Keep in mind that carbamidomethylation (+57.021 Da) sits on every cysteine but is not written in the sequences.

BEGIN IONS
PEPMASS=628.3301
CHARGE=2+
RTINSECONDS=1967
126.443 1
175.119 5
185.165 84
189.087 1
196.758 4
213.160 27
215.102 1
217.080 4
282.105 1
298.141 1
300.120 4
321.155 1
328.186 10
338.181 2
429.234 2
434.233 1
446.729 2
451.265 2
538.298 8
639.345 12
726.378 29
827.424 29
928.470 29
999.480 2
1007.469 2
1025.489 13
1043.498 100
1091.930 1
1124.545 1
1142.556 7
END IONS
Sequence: LVDTTSTSLYR 99%
Calculated monoisotopic mass: 1254.6456 Da
Precursor mass error: +0.1 ppm
Matched intensity: 95%
Source protein: Guanine deaminase (SMACR_08917, A0A8S8ZJU9)
Position in protein: 57-67
Neutral mass: 1254.646 Da
Annotation:
- y1, 175.119
- a2, 185.165
- internal TS, 189.087
- b2, 213.160
- internal VD, 215.102
- internal DT, 217.080
- y2-17, 321.155
- b3, 328.186
- y2, 338.181
- b4, 429.234
- y3, 451.265
- y4, 538.298
- y5, 639.345
- y6, 726.378
- y7, 827.424
- y8, 928.470
- y9-18, 1025.489
- y9, 1043.498
- y10-18, 1124.545
- y10, 1142.556

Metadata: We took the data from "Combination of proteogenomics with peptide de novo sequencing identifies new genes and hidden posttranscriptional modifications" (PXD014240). Sampled organism(s): Sordaria macrospora. Digested with trypsin.